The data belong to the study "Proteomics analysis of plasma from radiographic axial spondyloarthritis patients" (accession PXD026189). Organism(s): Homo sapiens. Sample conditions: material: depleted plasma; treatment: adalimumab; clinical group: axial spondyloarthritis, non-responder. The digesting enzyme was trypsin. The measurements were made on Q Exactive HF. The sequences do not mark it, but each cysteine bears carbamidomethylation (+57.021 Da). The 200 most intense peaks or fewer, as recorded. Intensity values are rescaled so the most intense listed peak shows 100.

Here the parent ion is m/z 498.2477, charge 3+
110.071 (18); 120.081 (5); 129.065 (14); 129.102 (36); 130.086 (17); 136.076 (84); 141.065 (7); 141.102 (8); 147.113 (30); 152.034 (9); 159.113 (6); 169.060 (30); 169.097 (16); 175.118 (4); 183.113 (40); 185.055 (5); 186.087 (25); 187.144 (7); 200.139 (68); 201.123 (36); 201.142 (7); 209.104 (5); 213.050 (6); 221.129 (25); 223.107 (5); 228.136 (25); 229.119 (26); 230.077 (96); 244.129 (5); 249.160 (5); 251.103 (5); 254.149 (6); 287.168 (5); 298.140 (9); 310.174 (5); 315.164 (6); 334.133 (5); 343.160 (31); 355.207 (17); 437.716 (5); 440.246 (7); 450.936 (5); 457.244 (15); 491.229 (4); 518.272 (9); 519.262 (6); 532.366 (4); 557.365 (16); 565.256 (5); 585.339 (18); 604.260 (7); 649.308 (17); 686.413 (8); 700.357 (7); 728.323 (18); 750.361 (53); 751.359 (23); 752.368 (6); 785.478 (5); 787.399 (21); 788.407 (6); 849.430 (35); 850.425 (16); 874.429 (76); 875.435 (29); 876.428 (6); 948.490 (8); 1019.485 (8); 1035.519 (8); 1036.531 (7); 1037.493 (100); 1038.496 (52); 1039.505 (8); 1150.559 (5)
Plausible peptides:
1. LDNIYSSDKFYK (prob. 0.99)
PTMs: none | Chemical formula: C69H101N15O22 | Theoretical neutral mass: 1491.7246 Da | Precursor error: -2.2 ppm | Measured neutral mass: 1491.721 Da | Stretches of unproven order: L1-D2
Fragment ions: 120.081 -> imm F, 129.102 -> y1-H2O, 130.086 -> y1-NH3, 136.076 -> imm Y, 147.113 -> y1, 200.139 -> int(NI-CO), 201.123 -> a2, 201.142 -> int(NI-CO) 13C, 223.107 -> int(YS-CO), 228.136 -> int(NI), 229.119 -> b2, 230.077 -> int(DN), 244.129 -> int(DK), 251.103 -> int(YS), 310.174 -> y2, 315.164 -> a3, 343.160 -> b3, 437.716 -> y7^2+, 457.244 -> y3, 585.339 -> y4, 700.357 -> y5, 787.399 -> y6, 788.407 -> y6 13C, 874.429 -> y7, 875.435 -> y7 13C, 1037.493 -> y8, 1038.496 -> y8 13C, 1039.505 -> y8 13C2, 1150.559 -> y9